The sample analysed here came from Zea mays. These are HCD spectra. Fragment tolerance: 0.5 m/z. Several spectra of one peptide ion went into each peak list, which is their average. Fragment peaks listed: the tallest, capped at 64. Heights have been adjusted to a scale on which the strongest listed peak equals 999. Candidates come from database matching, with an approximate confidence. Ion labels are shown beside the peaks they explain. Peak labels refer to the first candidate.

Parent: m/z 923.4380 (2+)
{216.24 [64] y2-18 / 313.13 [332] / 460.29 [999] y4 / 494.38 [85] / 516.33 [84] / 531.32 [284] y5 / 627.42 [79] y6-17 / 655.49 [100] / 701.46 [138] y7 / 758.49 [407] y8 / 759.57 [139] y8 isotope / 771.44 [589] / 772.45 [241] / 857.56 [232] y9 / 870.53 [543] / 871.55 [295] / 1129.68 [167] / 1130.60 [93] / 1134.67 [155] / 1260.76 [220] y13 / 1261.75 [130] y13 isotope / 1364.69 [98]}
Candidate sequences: {"GYAFM(ox)STSQVGGLAPESK": "90%"}
Mods: oxidation on M5
Molecular formula: C80H124N20O28S
Theoretical neutral mass: 1844.8615 Da
Share of listed intensity explained: 49%
Residues the ladder does not order: G1-M5, S6-Q9, G12-L13, P15-K18